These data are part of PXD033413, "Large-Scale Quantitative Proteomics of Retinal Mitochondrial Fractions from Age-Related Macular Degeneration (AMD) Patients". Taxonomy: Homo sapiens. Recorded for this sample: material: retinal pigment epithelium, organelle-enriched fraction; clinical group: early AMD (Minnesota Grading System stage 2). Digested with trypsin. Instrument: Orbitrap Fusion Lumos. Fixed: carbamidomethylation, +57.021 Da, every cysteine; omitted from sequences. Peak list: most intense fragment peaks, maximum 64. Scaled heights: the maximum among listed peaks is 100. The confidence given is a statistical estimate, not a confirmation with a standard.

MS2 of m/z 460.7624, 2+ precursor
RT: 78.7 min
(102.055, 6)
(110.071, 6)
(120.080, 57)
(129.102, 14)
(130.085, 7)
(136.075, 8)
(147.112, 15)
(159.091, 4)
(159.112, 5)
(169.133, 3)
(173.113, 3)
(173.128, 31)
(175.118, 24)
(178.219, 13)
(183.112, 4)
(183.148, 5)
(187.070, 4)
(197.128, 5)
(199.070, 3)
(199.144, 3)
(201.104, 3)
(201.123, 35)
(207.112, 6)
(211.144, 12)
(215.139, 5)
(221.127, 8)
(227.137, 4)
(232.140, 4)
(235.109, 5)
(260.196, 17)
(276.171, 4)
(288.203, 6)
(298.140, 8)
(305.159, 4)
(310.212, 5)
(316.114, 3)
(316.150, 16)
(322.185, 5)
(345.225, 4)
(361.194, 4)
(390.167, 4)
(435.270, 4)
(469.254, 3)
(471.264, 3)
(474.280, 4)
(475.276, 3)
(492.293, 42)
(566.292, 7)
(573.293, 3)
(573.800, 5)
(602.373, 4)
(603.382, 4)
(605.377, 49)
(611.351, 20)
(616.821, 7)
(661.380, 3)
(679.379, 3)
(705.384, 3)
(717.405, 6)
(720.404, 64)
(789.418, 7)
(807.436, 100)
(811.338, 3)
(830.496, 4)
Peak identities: 120.080 (immonium F), 173.128 (a2), 175.118 (y1), 183.112 (b2-H2O), 201.123 (b2), 298.140 (b3-H2O), 305.159 (y2-NH3), 316.150 (b3), 322.185 (y2), 435.270 (y3), 474.280 (y4-H2O), 492.293 (y4), 605.377 (y5), 720.404 (y6), 789.418 (y7-H2O), 807.436 (y7)
Proposed peptide: ISDLGLFR (99%)
Precursor error: -2.7 ppm
Backbone bonds with an ion: 7 of 7
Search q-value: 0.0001
From protein: Tyrosine-protein kinase transmembrane receptor ROR2 (ROR2, Q01974)
Location: 631-638
Precursor neutral mass: 919.510 Da
Order taken from the database: none